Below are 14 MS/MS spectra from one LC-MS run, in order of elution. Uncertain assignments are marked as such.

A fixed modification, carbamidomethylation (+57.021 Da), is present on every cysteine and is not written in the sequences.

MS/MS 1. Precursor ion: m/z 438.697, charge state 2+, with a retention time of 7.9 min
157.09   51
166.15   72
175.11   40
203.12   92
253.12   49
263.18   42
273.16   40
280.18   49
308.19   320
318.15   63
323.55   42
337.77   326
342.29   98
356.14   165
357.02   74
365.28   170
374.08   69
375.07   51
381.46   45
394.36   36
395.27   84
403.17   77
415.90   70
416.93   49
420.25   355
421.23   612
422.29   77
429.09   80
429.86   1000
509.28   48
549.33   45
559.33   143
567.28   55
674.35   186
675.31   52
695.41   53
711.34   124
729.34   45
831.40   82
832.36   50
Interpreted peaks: precursor-H2O(2+) at 429.86, y6(2+) at 337.77, y6 at 674.35, y3-H2O or b7(2+) at 356.14, y5 at 559.33, b7 at 711.34, b2 at 203.12, y7(2+) at 395.27, y1 at 166.15, y3 at 374.08, b3 at 318.15, y6 13C at 675.31, y5(2+) at 280.18, a2 at 175.11
Peptide candidates: {"SDDGKAHF": 0.99}
Cleavage: one end was not made by the enzyme

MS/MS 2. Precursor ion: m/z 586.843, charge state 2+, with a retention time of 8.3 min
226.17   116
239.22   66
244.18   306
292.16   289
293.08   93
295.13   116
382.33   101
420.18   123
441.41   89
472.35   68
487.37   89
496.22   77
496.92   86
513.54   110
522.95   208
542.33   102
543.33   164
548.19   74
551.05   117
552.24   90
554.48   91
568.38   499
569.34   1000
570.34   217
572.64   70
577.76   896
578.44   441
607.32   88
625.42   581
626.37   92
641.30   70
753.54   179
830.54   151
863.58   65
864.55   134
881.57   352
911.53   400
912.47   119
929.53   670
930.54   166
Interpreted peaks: precursor-H2O(2+) at 577.76, b8 at 929.53, y6 at 625.42, b8-H2O at 911.53, y8 at 881.57, y2 at 244.18, b2 at 292.16, y7 at 753.54, b8 13C at 930.54, b7 at 830.54, y8-NH3 at 864.55, b3 at 420.18, y2-H2O at 226.17, y6 13C at 626.37, y8(2+) at 441.41, b4 at 548.19, y8-H2O at 863.58
Peptide candidates: {"YQQKPGKVPK": 0.99}
Cleavage: one end was not made by the enzyme

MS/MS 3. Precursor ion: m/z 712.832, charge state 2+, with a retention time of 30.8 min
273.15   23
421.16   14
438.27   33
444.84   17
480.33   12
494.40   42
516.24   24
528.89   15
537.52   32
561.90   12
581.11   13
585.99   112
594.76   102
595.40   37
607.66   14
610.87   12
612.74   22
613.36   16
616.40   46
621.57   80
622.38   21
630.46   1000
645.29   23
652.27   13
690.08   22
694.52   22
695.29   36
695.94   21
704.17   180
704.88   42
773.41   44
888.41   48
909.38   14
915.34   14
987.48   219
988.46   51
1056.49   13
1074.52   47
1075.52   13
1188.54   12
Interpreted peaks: b11(2+) at 630.46, b8 at 987.48, precursor-H2O(2+) at 704.17, b10-H2O(2+) at 585.99, b10(2+) at 594.76, b8 13C at 988.46, b7 at 888.41, b9 at 1074.52, b6 at 773.41, b8(2+) at 494.40, y4 at 438.27, b4 at 516.24, b5 at 645.29, b9-H2O at 1056.49, b9 13C at 1075.52, b10 at 1188.54
Peptide candidates: {"HHLQEQN(deam)VSNAF": 0.98}

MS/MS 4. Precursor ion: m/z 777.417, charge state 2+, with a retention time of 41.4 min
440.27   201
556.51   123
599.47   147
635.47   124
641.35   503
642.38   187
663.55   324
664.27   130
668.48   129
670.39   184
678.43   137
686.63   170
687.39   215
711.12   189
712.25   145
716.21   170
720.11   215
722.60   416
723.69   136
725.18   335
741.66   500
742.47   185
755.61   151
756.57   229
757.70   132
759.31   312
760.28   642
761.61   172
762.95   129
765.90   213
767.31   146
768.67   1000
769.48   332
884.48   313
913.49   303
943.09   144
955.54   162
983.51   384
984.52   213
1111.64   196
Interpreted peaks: precursor-H2O(2+) at 768.67, y7 at 641.35, y10 at 983.51, y13(2+) at 663.55, y9 at 884.48, b8 at 913.49, y14(2+) at 720.11, y10 13C at 984.52, y4 at 440.27, y11 at 1111.64, y7 13C at 642.38, b6 at 670.39, y11(2+) at 556.51
Peptide candidates: {"DLTIKVQDGGSPPRA": 0.99}
Cleavage: one end was not made by the enzyme

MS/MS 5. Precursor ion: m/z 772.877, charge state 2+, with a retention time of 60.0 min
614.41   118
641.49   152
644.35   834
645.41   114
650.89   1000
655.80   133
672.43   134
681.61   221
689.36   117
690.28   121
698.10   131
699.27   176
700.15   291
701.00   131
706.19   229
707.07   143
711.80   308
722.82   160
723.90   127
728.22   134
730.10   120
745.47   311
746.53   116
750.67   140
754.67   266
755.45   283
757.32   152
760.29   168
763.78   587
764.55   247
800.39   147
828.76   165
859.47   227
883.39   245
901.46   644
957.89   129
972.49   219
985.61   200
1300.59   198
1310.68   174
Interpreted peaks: y6 at 644.35, b9 at 901.46, precursor-H2O(2+) at 763.78, y7 at 745.47, b9-H2O at 883.39, y8 at 859.47, y9 at 972.49, b13 at 1310.68, b8 at 800.39, y7 13C at 746.53, y6 13C at 645.41
Peptide candidates: {"STPASEINTPAQISE": 0.90}
Cleavage: one end was not made by the enzyme

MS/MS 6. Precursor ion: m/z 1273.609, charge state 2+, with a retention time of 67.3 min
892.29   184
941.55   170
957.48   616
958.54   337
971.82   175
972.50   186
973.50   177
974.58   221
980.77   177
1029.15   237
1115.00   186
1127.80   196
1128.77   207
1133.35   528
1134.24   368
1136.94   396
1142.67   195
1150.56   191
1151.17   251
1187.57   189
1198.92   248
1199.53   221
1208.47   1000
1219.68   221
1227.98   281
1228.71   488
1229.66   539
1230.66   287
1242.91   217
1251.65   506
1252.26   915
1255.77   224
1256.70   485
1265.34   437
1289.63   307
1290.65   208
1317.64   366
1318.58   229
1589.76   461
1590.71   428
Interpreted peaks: b10 at 957.48, y11 at 1229.66, y14 at 1589.76, y14 13C at 1590.71, b13 at 1317.64, b10 13C at 958.54, y11 13C at 1230.66, b19(2+) at 1029.15, b13 13C at 1318.58, b22(2+) at 1150.56
Peptide candidates: {"VGQGGARMAETCVPVLRCNTAAPM": 0.90}
Cleavage: one end was not made by the enzyme

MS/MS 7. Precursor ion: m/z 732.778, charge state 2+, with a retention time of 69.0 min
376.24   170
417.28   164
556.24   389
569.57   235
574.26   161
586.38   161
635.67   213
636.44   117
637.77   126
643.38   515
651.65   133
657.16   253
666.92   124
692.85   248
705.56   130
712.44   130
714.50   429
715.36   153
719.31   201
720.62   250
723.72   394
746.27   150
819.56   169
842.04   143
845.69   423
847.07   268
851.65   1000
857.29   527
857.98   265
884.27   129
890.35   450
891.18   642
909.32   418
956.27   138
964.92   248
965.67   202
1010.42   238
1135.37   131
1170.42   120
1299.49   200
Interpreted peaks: y7 at 891.18, b8 at 909.32, precursor-H2O(2+) at 723.72, y4 at 556.24, b9 at 1010.42, y5 at 719.31, b11 at 1299.49, a4 at 417.28, b5 at 574.26, b7 at 746.27, y9 at 1135.37, b10 at 1170.42
Peptide candidates: {"TVEDEGN(deam)YTCEF": 0.95}

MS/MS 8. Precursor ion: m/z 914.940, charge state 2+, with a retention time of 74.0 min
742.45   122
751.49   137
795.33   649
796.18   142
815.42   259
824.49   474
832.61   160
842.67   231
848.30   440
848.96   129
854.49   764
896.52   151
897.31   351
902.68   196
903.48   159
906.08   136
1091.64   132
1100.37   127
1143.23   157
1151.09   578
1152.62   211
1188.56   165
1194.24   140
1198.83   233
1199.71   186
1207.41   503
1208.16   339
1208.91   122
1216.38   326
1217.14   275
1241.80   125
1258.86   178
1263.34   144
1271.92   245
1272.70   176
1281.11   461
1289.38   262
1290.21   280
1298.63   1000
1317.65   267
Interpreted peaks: b15(2+) at 824.49, b12 at 1317.65, b11 at 1188.56, precursor-H2O(2+) at 906.08, y9 at 1091.64
Peptide candidates: {"SHN(deam)LTAIHEALETTQY": 0.55}

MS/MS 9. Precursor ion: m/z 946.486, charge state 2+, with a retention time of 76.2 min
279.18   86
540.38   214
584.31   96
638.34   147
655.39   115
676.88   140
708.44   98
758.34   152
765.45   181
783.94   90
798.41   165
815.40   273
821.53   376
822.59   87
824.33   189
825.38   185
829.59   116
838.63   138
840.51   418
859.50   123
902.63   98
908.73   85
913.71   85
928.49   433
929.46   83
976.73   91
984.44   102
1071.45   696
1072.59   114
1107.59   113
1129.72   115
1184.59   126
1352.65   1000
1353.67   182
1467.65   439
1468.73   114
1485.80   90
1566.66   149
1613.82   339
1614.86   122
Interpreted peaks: y13 at 1352.65, y10 at 1071.45, y14 at 1467.65, y16(2+) at 840.51, b8 at 821.53, b16 at 1613.82, b5 at 540.38, y13 13C at 1353.67, y15 at 1566.66, y13(2+) at 676.88, y11 at 1184.59, b16 13C at 1614.86, y10 13C at 1072.59, y9 at 984.44, b7 at 708.44, b15 at 1485.80, y15(2+) at 783.94, b8 13C at 822.59, y2 at 279.18
Peptide candidates: {"VIIVDPAISNN(deam)SSSSKPY": 0.50, "VIIVDPAISN(deam)NSSSSKPY": 0.45}
The doubt is over which residue is modified.

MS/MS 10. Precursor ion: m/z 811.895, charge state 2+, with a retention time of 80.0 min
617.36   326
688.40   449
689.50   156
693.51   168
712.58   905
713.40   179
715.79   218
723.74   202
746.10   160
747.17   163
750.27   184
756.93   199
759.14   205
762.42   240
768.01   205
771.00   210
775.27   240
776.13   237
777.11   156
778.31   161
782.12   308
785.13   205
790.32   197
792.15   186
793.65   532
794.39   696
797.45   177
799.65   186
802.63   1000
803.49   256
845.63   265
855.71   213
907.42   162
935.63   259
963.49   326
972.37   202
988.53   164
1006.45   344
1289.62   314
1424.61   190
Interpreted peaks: y6 at 688.40, y12 at 1289.62, b8 at 935.63, y9 at 972.37, y6 13C at 689.50
Peptide candidates: {"FWTDTGINPRIESS": 0.90}
Cleavage: one end was not made by the enzyme

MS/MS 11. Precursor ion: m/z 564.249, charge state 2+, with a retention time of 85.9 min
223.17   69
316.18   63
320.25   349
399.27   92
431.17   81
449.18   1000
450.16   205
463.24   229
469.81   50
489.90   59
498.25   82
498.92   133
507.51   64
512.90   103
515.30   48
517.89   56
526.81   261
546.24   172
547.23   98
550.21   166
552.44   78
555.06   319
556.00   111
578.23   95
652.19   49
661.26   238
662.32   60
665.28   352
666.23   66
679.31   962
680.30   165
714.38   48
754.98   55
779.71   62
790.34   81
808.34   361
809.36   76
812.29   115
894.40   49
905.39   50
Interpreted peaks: y4 at 449.18, b6 at 679.31, b7 at 808.34, y6 at 665.28, y3 at 320.25, precursor-H2O(2+) at 555.06, b6-H2O at 661.26, b4 at 463.24, y4 13C at 450.16, b5 at 550.21, b6 13C at 680.30, y7 at 812.29, y5 at 578.23, y4-H2O at 431.17, b7-H2O at 790.34, b7 13C at 809.36, y2 at 223.17, y6 13C at 666.23, b3 at 316.18, b6-H2O 13C at 662.32, b8 at 905.39
Peptide candidates: {"SVEFSEEPFG": 0.99}
Cleavage: one end was not made by the enzyme

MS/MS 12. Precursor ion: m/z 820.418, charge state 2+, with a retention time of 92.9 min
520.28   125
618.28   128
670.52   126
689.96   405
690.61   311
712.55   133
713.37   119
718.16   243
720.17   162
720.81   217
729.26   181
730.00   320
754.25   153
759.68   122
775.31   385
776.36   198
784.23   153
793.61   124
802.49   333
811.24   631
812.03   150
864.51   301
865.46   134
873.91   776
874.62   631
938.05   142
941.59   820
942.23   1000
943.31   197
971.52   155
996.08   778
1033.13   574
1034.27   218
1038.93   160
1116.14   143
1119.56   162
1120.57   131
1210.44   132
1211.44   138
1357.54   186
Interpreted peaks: precursor-H2O(2+) at 811.24, y7 at 775.31, b9 at 864.51, y7 13C at 776.36, b12 at 1119.56, b9 13C at 865.46, b12 13C at 1120.57, y4 at 520.28, b8 at 793.61
Peptide candidates: {"HLTAVSSPAPGTPAFW as its M+1 isotope": 0.45}

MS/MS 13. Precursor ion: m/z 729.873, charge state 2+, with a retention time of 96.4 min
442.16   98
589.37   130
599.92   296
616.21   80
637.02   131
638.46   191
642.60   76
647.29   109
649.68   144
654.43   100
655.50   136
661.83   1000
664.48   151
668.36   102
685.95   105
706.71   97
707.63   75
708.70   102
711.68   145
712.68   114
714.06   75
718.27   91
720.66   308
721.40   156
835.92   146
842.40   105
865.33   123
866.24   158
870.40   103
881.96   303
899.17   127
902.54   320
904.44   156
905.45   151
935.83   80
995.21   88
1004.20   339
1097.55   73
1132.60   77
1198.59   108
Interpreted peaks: precursor-H2O(2+) at 720.66, b10(2+) at 599.92, y8 at 904.44, b11(2+) at 664.48, y5 at 589.37, b10 at 1198.59, b7 at 870.40, b3 at 442.16, y10 at 1132.60, b9 at 1097.55
Peptide candidates: {"YYN(deam)ISEVKVTEL": 0.98}

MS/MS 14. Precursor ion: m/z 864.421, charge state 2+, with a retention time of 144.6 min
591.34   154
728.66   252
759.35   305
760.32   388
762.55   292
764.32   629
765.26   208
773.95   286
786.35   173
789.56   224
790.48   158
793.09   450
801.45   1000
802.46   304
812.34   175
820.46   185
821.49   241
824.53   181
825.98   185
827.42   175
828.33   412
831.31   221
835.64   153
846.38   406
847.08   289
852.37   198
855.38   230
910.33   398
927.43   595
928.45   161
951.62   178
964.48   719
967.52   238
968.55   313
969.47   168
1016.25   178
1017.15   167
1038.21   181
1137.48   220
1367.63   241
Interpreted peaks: y7 at 801.45, y8 at 964.48, b7 at 764.32, b8 at 927.43, b8-NH3 at 910.33, y7 13C at 802.46, b12 at 1367.63, precursor-H2O(2+) at 855.38, b10 at 1137.48, b7 13C at 765.26, b8 13C at 928.45, y5 at 591.34
Peptide candidates: {"NISN(deam)GNYYPIMVTQL": 0.70, "NISNGN(deam)YYPIMVTQL": 0.15, "N(deam)ISNGNYYPIMVTQL": 0.05}
The doubt is over which residue is modified.

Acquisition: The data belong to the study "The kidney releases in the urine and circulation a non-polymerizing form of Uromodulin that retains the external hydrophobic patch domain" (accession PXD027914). Material from Homo sapiens was analysed. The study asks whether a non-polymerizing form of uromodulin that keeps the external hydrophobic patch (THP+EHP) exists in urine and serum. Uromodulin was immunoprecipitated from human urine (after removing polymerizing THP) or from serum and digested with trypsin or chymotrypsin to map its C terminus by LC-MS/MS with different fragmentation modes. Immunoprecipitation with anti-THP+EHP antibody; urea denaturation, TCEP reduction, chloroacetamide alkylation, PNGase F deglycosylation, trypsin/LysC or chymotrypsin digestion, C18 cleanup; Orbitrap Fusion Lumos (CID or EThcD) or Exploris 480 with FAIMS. The sample: method: Orbitrap Fusion Lumos, chymotrypsin digest, CID. Digestion: chymotrypsin. Precursors were fragmented using CID. Low-resolution MS/MS; allow 0.5 m/z on fragment masses.